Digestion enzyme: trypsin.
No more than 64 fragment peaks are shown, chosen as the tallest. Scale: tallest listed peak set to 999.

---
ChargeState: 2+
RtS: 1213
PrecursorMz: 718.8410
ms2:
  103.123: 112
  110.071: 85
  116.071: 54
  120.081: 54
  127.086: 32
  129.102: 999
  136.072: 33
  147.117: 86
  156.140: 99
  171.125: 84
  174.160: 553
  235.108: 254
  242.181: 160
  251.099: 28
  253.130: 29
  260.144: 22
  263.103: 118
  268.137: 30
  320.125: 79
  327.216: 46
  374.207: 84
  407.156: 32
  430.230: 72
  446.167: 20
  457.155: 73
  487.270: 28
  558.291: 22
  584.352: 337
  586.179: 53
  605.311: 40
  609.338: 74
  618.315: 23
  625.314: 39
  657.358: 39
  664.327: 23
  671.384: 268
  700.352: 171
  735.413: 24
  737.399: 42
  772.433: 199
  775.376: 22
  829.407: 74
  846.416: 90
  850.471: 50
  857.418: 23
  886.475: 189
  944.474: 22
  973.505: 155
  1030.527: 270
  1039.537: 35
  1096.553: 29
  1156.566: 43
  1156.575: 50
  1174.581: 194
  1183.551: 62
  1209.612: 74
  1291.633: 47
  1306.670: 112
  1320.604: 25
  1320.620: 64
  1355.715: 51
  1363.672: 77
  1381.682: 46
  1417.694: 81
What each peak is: 584.352 is y6+; 671.384 is y7+ +S; 772.433 is y8+ +T; 886.475 is y9+ +N; 973.505 is y10+ +S; 1030.527 is y11+ +G; 1174.581 is y13+ +GS; 263.103 is b2+ +DF; 320.125 is b3+ +G; 407.156 is b4+ +S; 1156.566 is y13-H2O+; 446.167 is b5-H2O+; 235.108 is a2+; 120.081 is imm. F
Candidate peptides: {"DFGSGSNTSPLGAAR": "99%"}
Precursor error: -1.2 ppm; Order not shown by the fragments: D1-F2, P10-R15